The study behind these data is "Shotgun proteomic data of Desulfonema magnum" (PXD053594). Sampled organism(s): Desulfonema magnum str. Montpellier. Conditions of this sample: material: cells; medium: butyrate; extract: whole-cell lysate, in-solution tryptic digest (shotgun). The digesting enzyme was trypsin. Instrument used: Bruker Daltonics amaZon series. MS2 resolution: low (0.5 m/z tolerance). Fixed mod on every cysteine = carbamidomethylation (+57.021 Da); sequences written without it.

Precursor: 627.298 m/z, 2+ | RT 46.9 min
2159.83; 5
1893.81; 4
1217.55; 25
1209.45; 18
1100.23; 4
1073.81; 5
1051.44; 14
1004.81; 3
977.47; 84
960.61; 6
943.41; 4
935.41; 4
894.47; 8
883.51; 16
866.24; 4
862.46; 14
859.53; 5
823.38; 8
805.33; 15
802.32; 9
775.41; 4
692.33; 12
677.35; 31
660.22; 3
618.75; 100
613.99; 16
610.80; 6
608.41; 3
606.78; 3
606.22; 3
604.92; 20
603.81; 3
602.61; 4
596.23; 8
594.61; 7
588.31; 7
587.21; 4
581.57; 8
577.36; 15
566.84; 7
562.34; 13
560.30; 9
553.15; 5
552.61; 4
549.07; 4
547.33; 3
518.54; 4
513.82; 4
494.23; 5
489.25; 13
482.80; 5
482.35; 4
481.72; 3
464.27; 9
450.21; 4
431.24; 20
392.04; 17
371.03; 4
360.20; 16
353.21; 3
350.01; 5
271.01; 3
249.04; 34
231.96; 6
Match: YIDGQDMAQGR
Reliability: very strong
Modifications: none
Formula: C51H80N16O19S
Calculated monoisotopic mass: 1252.5506 Da
Intensity explained: 60%
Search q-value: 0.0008
Protein match: 4Fe-4S dicluster domain-containing protein (dnm_090980, A0A975BWC6)
Order taken from the database: Y1-I2, G4-Q5, Q9-R11
Peaks accounted for: {"249.04": "a2", "360.20": "y3", "392.04": "b3", "431.24": "y4 or b4-H2O", "489.25": "y9++", "560.30": "b5-NH3", "562.34": "y5", "577.36": "b5", "618.75": "precursor-H2O++", "660.22": "y6-NH3", "677.35": "y6", "692.33": "b6", "805.33": "y7 or b7-H2O", "823.38": "b7", "862.46": "y8", "894.47": "b8", "977.47": "y9", "1051.44": "a10"}